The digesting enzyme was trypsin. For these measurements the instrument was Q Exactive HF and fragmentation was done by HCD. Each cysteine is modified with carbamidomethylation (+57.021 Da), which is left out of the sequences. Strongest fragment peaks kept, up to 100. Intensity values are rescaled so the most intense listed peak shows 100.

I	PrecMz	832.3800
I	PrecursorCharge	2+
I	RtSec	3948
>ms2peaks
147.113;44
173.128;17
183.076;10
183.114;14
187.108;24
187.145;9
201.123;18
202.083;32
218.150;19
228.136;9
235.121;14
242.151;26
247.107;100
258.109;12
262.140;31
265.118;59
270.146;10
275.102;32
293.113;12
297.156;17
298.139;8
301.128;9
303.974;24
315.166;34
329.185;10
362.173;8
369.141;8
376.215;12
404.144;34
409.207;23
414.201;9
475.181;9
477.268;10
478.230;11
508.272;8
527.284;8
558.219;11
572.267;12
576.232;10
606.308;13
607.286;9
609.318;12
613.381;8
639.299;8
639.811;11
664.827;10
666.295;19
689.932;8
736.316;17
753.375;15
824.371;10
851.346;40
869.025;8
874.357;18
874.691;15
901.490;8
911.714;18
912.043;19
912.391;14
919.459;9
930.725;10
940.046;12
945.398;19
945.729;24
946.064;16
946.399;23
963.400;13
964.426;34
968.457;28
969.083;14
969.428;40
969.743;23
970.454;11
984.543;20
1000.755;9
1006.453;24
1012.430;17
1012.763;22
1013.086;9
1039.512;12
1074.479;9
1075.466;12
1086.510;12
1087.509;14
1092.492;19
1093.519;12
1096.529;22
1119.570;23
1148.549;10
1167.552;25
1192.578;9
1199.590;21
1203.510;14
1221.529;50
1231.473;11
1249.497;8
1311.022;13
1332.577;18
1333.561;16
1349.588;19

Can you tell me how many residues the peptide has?
14 residues.

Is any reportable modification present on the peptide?
No modifications to list.

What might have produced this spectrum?
NSLQEQLDEEMEAK
Probability correct: 99%

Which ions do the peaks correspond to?
y1+: 147.113
y2-NH3+: 201.123
b2+: 202.083
y2+: 218.150
b3-H2O+: 297.156
b3-NH3+: 298.139
b3+: 315.166
y3-H2O+: 329.185
y4+: 478.230
b5+: 572.267
y11-H2O++: 666.295
y6+: 736.316
y7+: 851.346
y8+: 964.426
y9-H2O+: 1074.479
y9-NH3+: 1075.466
y9+: 1092.492
y10-H2O+: 1203.510
y10+: 1221.529
y11-NH3+: 1332.577
y11+: 1349.588
Further peaks fit a co-eluting peptide: LSELDDRADALQAGASQFETSAAK/3 at m/z 832.07, with y5+ 477.268, y6+ 606.308, y7+ 753.375, y10+ 1039.512, b10+ 1086.510, y11+ 1096.529, b11+ 1199.590